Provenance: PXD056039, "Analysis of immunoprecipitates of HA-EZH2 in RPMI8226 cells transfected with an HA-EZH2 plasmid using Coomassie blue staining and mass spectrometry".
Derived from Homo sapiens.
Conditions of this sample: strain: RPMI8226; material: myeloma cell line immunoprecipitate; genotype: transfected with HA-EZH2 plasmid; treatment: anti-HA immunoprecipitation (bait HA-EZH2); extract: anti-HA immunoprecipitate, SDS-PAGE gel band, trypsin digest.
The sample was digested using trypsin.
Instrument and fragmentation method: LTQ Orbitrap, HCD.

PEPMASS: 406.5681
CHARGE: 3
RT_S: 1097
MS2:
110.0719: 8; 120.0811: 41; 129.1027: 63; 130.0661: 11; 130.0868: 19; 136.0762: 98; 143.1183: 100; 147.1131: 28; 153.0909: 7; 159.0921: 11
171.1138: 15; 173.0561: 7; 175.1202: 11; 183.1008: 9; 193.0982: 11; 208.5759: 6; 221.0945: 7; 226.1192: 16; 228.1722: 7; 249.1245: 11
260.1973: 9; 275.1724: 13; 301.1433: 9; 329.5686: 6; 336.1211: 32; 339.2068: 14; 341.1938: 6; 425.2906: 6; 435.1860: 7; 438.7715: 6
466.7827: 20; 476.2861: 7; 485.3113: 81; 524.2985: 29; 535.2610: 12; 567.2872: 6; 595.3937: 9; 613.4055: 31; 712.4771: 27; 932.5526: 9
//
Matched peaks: 147.1131 y1, 260.1973 y2, 485.3113 y4, 613.4055 y5, 712.4771 y6, 932.5526 y8, 466.7827 y8²⁺, 524.2985 y9²⁺, 171.1138 b2, 129.1027 y1-H2O, 130.0868 y1-NH3, 143.1183 a2, 173.0561 DG internal, 193.0982 GY-CO internal, 221.0945 GY internal, 226.1192 PQ internal, 228.1722 VK internal, 336.1211 DGY internal, 339.2068 PQI internal, 435.1860 VDGY internal, 136.0762 immonium Y
Best hit: AVDGYVKPQIK (very high)
Calculated monoisotopic mass: 1216.6816 Da | Precursor error: +0.7 ppm | Intensity explained: 76% | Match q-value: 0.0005 | Measured neutral mass: 1216.682 Da | Residues whose order the peaks leave open: A1-V2, G4-Y5, P8-Q9